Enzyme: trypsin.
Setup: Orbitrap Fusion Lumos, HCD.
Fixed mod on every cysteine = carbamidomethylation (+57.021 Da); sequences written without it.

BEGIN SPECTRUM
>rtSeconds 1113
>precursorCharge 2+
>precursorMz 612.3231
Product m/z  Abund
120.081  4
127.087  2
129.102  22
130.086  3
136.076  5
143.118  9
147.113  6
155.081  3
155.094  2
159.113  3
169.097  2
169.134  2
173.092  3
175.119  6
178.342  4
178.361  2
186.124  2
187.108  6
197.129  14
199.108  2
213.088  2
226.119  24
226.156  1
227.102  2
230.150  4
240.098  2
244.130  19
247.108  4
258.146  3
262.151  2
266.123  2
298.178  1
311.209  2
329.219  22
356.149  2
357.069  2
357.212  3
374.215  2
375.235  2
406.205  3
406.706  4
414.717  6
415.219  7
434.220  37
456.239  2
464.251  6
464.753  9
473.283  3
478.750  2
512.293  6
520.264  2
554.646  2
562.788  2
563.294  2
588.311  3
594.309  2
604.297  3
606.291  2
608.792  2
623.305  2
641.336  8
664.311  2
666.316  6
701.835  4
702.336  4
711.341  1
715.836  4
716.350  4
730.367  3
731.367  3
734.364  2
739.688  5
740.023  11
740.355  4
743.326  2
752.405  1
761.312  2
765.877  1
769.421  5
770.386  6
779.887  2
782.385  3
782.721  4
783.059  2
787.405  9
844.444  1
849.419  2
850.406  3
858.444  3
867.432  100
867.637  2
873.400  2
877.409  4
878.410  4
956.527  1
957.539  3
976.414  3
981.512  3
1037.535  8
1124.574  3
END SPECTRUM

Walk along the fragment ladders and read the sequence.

Since the precursor at m/z 612.3231 has charge 2+, its neutral mass is 1222.632 Da.

y ladder, read from the C-terminal end, beginning with water plus a proton (19.018):
y1 175.119: +156.101 = R
y2 262.151: +87.032 = S
y3 375.235: +113.084 = L/I
y4 512.293: +137.058 = H
y5 641.336: +129.043 = E
y6 770.386: +129.050 = E
y7 867.432: +97.046 = P
y9 1037.535: +170.103 = possibly A + V, or G + L/I (order not shown)
y10 1124.574: +87.039 = S
Intact peptide (MH+) less the final y ion: 99.06 = V

b ladder, starting at 1.007 for a proton, read from the N-terminus:
b2 187.108: +186.101 = possibly S + V (order not shown)
b3 244.130: +57.022 = G
b4 357.212: +113.082 = L/I

The spectrum is assigned to VSGIPEEHLSR, calculated mass 1222.631 Da. Note that the steps do not separate L from I.

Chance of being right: 0.99
Marked peaks: y1 (175.12) | y2 (262.15) | y3 (375.24) | y4 (512.29) | y5 (641.34) | y6 (770.39) | y7 (867.43) | y7 2+ (434.22) | y9 (1037.54) | y10 (1124.57) | y10 2+ (562.79) | b2 (187.11) | b3 (244.13) | b4 (357.21) | y7-NH3 (850.41) | b2-H2O (169.10) | b3-H2O (226.12) | a2 (159.11) | a4 (329.22) | int(PE-CO) (199.11) | int(PE) (227.10) | int(SGI) (258.15) | int(PEEHL) (606.29) | y10 2+ isotope (563.29)